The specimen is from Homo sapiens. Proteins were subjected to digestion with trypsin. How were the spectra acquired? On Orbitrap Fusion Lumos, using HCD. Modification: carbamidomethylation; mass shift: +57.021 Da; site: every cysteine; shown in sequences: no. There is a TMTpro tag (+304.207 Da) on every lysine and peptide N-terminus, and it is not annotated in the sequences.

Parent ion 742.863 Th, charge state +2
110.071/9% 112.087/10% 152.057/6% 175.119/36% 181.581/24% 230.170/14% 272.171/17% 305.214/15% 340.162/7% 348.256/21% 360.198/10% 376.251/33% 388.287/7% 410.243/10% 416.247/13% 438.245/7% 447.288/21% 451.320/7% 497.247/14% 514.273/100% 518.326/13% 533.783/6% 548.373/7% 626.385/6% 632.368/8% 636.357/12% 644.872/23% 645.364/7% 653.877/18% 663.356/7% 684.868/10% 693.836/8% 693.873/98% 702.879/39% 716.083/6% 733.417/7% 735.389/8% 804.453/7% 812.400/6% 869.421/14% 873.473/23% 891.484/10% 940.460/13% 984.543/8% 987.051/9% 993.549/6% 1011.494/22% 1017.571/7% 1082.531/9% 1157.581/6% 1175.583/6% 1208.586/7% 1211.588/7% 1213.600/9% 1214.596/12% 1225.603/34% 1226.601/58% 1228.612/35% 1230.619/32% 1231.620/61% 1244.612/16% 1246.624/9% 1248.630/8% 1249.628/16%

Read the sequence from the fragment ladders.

Precursor (2+) at m/z 742.863: neutral mass 1483.711 Da.

In the y series, reading runs from the C-terminus and begins at water plus a proton (19.018):
y1 175.119: +156.101 = R
y ion 360.198: +185.079 = a gap that could be A + N, or G + Q
y ion 514.273: +154.075 = a gap that could be G + P
Final y -> MH+: 970.45 = a gap that this step does not resolve

Beginning at a proton (1.007), read the b ions from the N-terminus:
b1 376.251: +375.244 = A with the terminal +304.21
b2 447.288: +71.037 = A
b3 518.326: +71.038 = A
b ion 632.368: +114.042 = a gap consistent with N, or G + G
b ion 733.417: +101.049 = T
b ion 804.453: +71.036 = A

Across the two ladders, b 804.453 to the complement of y 514.273: 167.00 = S(+79.97)

These steps get as far as AAA[gap 114.042]TAS[+79.9663][gap 154.075][gap 185.079]R, leaving the gaps open.

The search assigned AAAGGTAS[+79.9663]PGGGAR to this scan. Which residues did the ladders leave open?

GG weighs 114.043, for the gap of 114.042.
PG weighs 154.074, for the gap of 154.075.
GGA weighs 185.080, for the gap of 185.079.
The peptide's calculated mass is 1483.711 Da.

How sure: high
Annotation:
- y6+, 514.27
- parent-H3PO4++, 693.87
- y1+, 175.12
- b1+, 376.25
- b8-H3PO4+, 873.47
- y13-H3PO4+, 1011.49
- a1+, 348.26
- b2+, 447.29
- cleaved tag, 305.21
- y6-NH3+, 497.25
- y11-H3PO4+, 869.42
- b3+, 518.33
- y12-H3PO4+, 940.46
- y4+, 360.20
- immonium R-NH3, 112.09
- b5+, 632.37
- b7+, 804.45
- int PGGGA, 340.16
- b6+, 733.42
- y10-H3PO4+, 812.40